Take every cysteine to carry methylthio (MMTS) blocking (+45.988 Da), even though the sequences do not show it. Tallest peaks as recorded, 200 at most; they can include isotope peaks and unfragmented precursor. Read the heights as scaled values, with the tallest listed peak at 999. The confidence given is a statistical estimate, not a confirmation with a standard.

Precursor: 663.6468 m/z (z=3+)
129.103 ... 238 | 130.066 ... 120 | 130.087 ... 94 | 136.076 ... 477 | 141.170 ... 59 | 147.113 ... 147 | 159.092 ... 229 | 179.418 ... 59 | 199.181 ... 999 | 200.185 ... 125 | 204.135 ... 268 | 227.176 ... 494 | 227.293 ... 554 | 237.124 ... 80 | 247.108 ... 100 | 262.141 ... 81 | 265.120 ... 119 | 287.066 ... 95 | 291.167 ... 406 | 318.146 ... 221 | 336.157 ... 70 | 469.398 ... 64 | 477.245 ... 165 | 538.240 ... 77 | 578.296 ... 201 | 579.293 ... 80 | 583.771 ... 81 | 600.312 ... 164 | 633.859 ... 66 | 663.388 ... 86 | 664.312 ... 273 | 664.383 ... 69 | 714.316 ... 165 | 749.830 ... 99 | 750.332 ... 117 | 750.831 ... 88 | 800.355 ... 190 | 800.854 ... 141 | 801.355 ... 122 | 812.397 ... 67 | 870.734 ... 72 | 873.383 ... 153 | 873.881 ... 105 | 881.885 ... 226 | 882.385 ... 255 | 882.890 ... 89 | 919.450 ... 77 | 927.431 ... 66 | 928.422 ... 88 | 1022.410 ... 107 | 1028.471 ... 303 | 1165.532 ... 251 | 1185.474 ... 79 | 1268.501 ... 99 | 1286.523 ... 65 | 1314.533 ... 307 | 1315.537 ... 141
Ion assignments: 129.103 y1-H2O | 130.087 y1-NH3 | 136.076 immonium Y | 147.113 y1 | 159.092 immonium W | 199.181 a2 | 200.185 a2 13C | 204.135 y2 | 227.176 b2 | 237.124 internal-YT-CO | 247.108 internal-YT-H2O | 265.120 internal-YT | 287.066 internal-CH | 291.167 y3 | 318.146 internal-YTA-H2O | 336.157 internal-YTA | 477.245 y4 | 578.296 y5 | 714.316 y12^2 | 749.830 y13^2 | 750.332 y13^2 13C | 750.831 y13^2 13C2 | 800.355 y14^2 | 800.854 y14^2 13C | 801.355 y14^2 13C2 | 812.397 y7 | 881.885 y15^2 | 882.385 y15^2 13C | 882.890 y15^2 13C2 | 927.431 y8 | 1028.471 y9 | 1165.532 y10 | 1314.533 y11 | 1315.537 y11 13C
Top hit: ILYTALCHTDAYTWSGK - high, 99%
Mods: only the fixed ones
Formula: C90H133N21O26S2
Precursor mass error: +0.7 ppm
Matched intensity: 73%
Bond coverage: 14 of 16
Precursor neutral mass: 1987.919 Da
Residues whose order the peaks leave open: A11-Y12

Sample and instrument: The sample analysed here came from Arabidopsis thaliana. Sample details: strain: Col-0; material: seedlings, 7-day-old; extract: streptavidin pull-down of biotinylated proteins, on-bead trypsin digest. The digest was prepared with trypsin. Tandem mass spectra were obtained on Orbitrap Exploris 480 by means of HCD fragmentation.